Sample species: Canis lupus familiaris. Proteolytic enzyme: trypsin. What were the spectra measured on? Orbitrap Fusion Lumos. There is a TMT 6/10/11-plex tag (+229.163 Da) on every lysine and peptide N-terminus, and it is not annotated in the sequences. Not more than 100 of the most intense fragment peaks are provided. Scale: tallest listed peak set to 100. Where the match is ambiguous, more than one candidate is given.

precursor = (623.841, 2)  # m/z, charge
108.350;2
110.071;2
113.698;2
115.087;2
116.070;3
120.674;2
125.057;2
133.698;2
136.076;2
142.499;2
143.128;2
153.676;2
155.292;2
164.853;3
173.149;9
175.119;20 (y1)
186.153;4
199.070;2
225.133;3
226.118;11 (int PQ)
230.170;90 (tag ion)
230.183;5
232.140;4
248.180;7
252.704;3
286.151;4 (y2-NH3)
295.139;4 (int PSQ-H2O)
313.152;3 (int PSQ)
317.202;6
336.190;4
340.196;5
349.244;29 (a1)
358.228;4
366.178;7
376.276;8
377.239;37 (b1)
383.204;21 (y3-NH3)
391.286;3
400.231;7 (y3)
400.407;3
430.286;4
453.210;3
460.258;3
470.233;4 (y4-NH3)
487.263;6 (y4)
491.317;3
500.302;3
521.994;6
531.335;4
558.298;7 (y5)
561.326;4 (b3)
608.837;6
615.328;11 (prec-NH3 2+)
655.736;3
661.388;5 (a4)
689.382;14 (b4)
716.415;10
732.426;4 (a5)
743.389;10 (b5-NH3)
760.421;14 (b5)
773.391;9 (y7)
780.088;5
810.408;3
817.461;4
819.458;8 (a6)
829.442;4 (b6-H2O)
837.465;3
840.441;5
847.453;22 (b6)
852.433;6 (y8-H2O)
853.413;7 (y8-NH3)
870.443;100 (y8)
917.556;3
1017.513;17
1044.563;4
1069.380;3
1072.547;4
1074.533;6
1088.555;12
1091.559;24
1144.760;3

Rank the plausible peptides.
FPSQASPQR
Match confidence: confident, 99%

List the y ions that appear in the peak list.
y1, y3, y4, y5, y7 and y8.

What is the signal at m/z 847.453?
m/z 847.453 is labelled b6, which refers to the first 6 residues (FPSQAS), charge 1+.